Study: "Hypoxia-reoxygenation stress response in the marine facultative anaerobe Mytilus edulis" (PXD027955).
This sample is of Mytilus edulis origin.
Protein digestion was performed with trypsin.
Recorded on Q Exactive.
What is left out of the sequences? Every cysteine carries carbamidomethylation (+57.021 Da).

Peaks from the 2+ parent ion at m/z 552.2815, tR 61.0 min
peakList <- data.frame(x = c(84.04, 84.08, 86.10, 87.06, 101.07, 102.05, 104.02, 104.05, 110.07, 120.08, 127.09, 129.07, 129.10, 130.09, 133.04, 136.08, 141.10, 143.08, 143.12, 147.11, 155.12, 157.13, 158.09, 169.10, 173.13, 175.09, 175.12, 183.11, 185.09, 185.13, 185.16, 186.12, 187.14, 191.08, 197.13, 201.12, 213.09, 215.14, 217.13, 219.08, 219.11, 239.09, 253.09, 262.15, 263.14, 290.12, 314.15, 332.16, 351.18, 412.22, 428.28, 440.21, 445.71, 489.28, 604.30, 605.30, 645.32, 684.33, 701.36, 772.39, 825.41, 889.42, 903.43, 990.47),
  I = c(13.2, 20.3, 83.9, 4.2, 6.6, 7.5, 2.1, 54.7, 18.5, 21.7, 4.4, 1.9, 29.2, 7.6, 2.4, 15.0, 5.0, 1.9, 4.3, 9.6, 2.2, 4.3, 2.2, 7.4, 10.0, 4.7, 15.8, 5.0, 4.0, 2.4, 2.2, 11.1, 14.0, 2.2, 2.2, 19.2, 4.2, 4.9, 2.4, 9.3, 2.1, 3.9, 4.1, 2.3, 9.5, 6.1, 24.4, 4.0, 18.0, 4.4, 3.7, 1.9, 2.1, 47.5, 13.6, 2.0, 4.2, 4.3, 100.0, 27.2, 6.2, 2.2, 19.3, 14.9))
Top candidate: LSMAPDGGISR
Match confidence: 0.99
PTMs: none
Calculated monoisotopic mass: 1102.5441 Da
Precursor error: +3.9 ppm
Cleavages seen: 8 of 10
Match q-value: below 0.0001
Stretches of unproven order: G7-I9
Fragment annotation:
mz,ion
175.12,y1 +R
262.15,y2 +S
489.28,y5 +GGI
604.30,y6 +D
701.36,y7 +P
351.18,y7^2
772.39,y8 +A
903.43,y9 +M
990.47,y10 +S
201.12,b2 +LS
332.16,b3 +M
158.09,y1-NH3
684.33,y7-NH3
183.11,b2-H2O
314.15,b3-H2O
173.13,a2
141.10,internal AP-CO
169.10,internal AP
185.09,internal PD-CO
191.08,internal SM-CO
213.09,internal PD
219.08,internal SM
290.12,internal SMA
86.10,imm L/I
104.05,imm M